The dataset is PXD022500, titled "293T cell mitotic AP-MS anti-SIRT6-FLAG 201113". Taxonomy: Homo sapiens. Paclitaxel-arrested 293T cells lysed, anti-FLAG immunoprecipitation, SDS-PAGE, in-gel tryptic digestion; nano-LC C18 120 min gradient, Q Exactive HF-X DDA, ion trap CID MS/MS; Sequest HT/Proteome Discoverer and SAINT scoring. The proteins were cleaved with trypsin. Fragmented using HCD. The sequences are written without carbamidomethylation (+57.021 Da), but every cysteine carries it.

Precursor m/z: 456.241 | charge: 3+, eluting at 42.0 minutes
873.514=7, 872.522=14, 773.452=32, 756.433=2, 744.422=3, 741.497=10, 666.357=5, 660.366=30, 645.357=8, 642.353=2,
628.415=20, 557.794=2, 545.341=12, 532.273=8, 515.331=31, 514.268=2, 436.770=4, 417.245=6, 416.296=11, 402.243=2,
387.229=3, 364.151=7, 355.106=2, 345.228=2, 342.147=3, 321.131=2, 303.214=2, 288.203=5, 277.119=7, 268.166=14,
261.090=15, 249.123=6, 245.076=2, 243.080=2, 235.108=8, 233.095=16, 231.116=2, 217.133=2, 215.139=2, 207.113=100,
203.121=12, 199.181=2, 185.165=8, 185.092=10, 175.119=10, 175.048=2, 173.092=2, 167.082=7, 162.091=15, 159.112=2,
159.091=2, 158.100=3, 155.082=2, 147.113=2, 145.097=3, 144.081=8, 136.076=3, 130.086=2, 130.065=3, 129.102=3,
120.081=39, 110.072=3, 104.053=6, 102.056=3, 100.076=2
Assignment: SFEMVLDEIRK 99%
Calculated mass: 1365.6962 Da
Backbone bonds with an ion: 9 of 10
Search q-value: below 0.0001
Source protein: Proline and serine-rich protein 1 (PROSER1, Q86XN7)
Position in protein: 5-15
Order not fixed by the main ion series: S1-F2
Explained peaks: {"207.113": "a2", "120.081": "imm. F", "773.452": "y6", "660.366": "y5", "233.095": "int. EM-CO", "261.090": "int. EM", "872.522": "y7", "545.341": "y4", "203.121": "int. MV-CO", "416.296": "y3", "235.108": "b2", "277.119": "int. FE", "364.151": "b3", "104.053": "imm. M", "249.123": "int. FE-CO", "102.056": "imm. E", "129.102": "y1-H2O", "387.229": "y6^2", "642.353": "y5-H2O", "303.214": "y2", "130.086": "y1-NH3", "243.080": "int. EM-H2O", "756.433": "y6-NH3", "147.113": "y1", "231.116": "int. MV", "245.076": "int. DE"}